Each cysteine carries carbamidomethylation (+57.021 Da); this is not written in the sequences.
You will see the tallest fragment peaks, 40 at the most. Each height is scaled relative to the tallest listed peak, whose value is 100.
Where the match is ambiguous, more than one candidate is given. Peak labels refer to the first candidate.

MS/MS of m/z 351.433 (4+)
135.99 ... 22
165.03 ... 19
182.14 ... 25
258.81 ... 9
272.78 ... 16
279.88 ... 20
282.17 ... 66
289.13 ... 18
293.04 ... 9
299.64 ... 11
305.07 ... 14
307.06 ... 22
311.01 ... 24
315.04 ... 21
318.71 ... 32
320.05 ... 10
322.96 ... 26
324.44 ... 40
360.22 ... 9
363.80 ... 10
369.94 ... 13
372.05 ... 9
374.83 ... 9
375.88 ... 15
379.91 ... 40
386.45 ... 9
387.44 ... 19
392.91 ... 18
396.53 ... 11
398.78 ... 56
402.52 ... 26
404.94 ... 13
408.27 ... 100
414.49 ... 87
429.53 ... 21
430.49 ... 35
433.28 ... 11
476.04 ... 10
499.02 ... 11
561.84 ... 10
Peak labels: 135.99: imm(Y), 182.14: y1, 272.78: b4(2+), 408.27: b10(3+), 430.49: y7(2+), 433.28: b7(2+), 499.02: y8(2+), 561.84: b9(2+)
Matches:
* DKYHALHKEVY [0.99]
Modified residues: none
Cleavages seen: 5 of 10
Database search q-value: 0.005
Protein match: Probable methionine--tRNA ligase, cytoplasmic (rar1, Q9UUF2)
Measured neutral mass: 1401.703 Da
Order not fixed by the main ion series: D1-Y3, A5-H7, K8-E9

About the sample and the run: Sample species: Schizosaccharomyces pombe OY26. The sample: strain: oy26; material: whole cell lysate; extract: in-gel digest with AspN. The protein sample was treated with Asp-N for digestion. Instrument and fragmentation method: LTQ Orbitrap Elite, CID. Fragment tolerance: 0.5 m/z.